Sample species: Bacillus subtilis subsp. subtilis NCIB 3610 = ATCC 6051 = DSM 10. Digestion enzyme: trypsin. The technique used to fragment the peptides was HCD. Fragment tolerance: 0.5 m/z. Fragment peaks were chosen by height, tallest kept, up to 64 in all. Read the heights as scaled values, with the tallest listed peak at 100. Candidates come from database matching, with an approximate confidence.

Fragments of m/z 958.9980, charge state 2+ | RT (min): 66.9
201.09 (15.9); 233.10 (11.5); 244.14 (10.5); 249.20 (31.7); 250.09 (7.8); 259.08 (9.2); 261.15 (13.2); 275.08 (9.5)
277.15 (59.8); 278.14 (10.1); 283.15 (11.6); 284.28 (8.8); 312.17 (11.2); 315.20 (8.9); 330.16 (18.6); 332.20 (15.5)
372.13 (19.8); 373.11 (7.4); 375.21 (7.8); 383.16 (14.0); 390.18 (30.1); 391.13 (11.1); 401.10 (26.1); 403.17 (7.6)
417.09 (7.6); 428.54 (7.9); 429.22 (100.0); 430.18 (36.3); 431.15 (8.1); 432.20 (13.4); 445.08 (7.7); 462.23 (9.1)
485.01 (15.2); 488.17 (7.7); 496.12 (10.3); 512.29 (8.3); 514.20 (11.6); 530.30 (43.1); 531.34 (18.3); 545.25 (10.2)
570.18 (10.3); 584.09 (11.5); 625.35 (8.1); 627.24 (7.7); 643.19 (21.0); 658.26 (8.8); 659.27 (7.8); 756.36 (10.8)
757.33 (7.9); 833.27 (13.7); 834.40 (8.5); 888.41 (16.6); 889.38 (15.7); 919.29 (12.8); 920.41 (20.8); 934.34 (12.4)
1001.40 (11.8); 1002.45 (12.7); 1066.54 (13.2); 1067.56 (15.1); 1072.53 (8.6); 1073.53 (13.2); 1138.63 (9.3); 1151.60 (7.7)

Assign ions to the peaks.
- y(2) +QK, 275.08
- y(3) +G, 332.20
- y(4) +P, 429.22
- y(5) +T, 530.30
- y(7) +IL, 756.36
- y(9) +FY, 1066.54
- b(2) +EF, 277.15
- b(3) +L, 390.18
- y(5)-18, 512.29
- y(6)-18, 625.35
- b(2)-18, 259.08
- b(3)-18, 372.13
- b(7)-18, 833.27
- a(2), 249.20
- b(3) 13C, 391.13
- y(4) 13C, 430.18
- y(5) 13C, 531.34

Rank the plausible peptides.
EFLFENAFYILTPGQK - 99%

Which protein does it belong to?
Prephenate dehydrogenase (tyrA, P20692), residues 139 to 154.